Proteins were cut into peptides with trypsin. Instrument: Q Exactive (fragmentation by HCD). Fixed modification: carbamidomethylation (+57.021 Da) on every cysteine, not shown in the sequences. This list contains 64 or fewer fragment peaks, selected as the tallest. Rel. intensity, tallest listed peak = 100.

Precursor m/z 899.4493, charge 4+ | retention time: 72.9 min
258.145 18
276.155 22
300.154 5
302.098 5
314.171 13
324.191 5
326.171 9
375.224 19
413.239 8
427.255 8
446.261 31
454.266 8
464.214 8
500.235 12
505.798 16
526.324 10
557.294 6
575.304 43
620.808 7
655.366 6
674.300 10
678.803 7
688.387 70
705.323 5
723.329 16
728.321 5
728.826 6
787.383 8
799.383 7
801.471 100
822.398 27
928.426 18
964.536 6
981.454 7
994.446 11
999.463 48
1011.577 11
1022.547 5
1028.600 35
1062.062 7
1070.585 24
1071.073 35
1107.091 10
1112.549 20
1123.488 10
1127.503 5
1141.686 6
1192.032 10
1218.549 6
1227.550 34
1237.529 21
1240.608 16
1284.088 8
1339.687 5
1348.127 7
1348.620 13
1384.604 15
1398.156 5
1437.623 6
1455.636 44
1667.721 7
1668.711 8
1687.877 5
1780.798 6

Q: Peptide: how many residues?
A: A total of 34 residues.

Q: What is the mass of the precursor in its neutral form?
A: Applying (m/z − 1.00728) × 4 yields 3593.768 Da.

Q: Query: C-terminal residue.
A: It is lysine (K).

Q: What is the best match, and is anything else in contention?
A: DKGYSTAVGDEGGFAPN(+0.98)LKTDEEAIQVILEAVEK
Confidence: 95%

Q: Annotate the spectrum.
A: 258.145: y2-H2O | 276.155: y2 | 300.154: internal EAV | 302.098: internal GDE | 314.171: internal EAI | 326.171: internal PN(+0.98)L | 375.224: y3 | 413.239: internal LEAV | 427.255: internal ILEA | 446.261: y4 | 454.266: internal PN(+0.98)LK | 464.214: b4 | 505.798: y9-H2O(2+) | 557.294: y5-H2O | 575.304: y5 | 688.387: y6 | 705.323: b7-H2O | 723.329: b7 | 728.321: b15(2+) | 728.826: b15(2+) M+1 | 801.471: y7 | 822.398: b8 | 964.536: y17(2+) | 994.446: b10 | 1011.577: y9-NH3 | 1028.600: y9 | 1062.062: y19-NH3(2+) | 1123.488: b11 | 1127.503: b22(2+) | 1141.686: y10 | 1192.032: b23(2+) | 1218.549: b24-H2O(2+) | 1227.550: b24(2+) | 1237.529: b13 | 1284.088: b25(2+) | 1348.127: b26(2+) | 1348.620: b26(2+) M+1 | 1384.604: b14 | 1437.623: b15-H2O | 1455.636: b15 | 1667.721: b17 | 1668.711: b17 M+1 | 1780.798: b18